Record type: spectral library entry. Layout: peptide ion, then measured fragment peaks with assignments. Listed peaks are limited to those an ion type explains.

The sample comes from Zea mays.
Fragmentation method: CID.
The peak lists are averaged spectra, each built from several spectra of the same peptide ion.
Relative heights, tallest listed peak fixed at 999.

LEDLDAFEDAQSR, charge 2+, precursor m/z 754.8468
215.14 -> 78 a2
243.13 -> 130 b2
344.14 -> 111 int. DLD
358.15 -> 698 b3
390.20 -> 86 y3
415.17 -> 74 int. DLDA
443.24 -> 139 a4
461.24 -> 240 y4
471.23 -> 113 b4
473.18 -> 87 int. EDLD
568.25 -> 110 b5-H2O
576.26 -> 440 y5
586.26 -> 330 b5
629.30 -> 87 a6
633.77 -> 52 y11²⁺
634.27 -> 61 y11²⁺ iso1
639.29 -> 71 b6-H2O
657.30 -> 277 b6
687.30 -> 72 y6-H2O
698.30 -> 69 y12²⁺
705.31 -> 842 y6
745.83 -> 134 prec-H2O²⁺
804.36 -> 115 b7
852.37 -> 999 y7
923.41 -> 786 y8
933.41 -> 50 b8
1038.43 -> 851 y9
1048.43 -> 58 b9
1151.52 -> 182 y10
1266.54 -> 338 y11
Confidence: high

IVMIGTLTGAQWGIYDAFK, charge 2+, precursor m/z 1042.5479
213.16 -> 357 b2
344.19 -> 953 b3
365.21 -> 254 y3
429.28 -> 344 a4
457.28 -> 544 b4
480.24 -> 414 y4
514.30 -> 358 b5
597.33 -> 703 b6-H2O
615.34 -> 809 b6
643.30 -> 999 y5
700.43 -> 245 a7
710.42 -> 773 b7-H2O
728.43 -> 714 b7
756.38 -> 291 y6
811.46 -> 448 b8-H2O
813.40 -> 988 y7
829.47 -> 777 b8
868.48 -> 243 b9-H2O
870.94 -> 518 y16²⁺
886.50 -> 238 b9
936.46 -> 650 y17²⁺
957.53 -> 372 b10
999.48 -> 712 y8
1033.53 -> 563 prec-H2O²⁺
1085.59 -> 277 b11
1127.54 -> 477 y9
1198.57 -> 309 y10
1255.59 -> 748 y11
1356.64 -> 732 y12
1627.80 -> 225 y15
Confidence: high